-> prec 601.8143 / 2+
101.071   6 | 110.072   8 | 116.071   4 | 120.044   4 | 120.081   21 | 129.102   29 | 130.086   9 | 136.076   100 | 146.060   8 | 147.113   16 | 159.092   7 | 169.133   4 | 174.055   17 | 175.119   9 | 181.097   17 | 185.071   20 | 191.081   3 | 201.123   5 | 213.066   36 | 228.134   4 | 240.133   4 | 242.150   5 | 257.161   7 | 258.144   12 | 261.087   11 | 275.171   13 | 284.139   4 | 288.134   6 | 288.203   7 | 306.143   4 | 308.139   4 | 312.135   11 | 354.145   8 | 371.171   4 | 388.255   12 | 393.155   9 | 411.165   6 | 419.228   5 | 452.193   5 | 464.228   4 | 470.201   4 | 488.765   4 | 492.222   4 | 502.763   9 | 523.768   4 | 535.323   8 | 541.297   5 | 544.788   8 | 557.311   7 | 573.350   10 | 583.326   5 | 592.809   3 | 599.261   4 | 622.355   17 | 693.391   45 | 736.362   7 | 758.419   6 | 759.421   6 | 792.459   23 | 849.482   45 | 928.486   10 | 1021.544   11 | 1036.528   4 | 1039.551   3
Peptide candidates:
- YW(+3.99)GVASFLQK: high
Modified residues: oxidation to kynurenine on W2
Formula: C58H83N13O15
Precursor error: +0.7 ppm
Explained intensity: 61%
Bond coverage: 9 of 9
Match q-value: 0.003
Stretches of unproven order: none
Ions assigned: 101.07 -> Imm-Q, 120.08 -> Imm-F, 129.10 -> y1-H2O, 130.09 -> y1-NH3, 136.08 -> Imm-Y, 147.11 -> y1, 159.09 -> Imm-W, 228.13 -> int. GVA, 242.15 -> int. LQ, 257.16 -> y2-H2O, 258.14 -> y2-NH3, 275.17 -> y2, 288.13 -> int. ASF-H2O, 306.14 -> int. ASF, 354.15 -> b2, 388.26 -> y3, 393.16 -> b3-H2O, 411.17 -> b3, 419.23 -> int. ASFL, 492.22 -> b4-H2O, 535.32 -> y4, 592.81 -> precursor-H2O++, 622.36 -> y5, 693.39 -> y6, 792.46 -> y7, 849.48 -> y8, 1021.54 -> y9-H2O, 1039.55 -> y9

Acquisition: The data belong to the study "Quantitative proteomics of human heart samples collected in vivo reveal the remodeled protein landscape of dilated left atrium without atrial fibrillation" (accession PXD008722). The sample is from Homo sapiens. Sample details: material: right atrium biopsy; clinical group: mitral valve regurgitation; fraction: 6. The protease used was trypsin. Mass spectrometer: Q Exactive. Fragmentation method: HCD.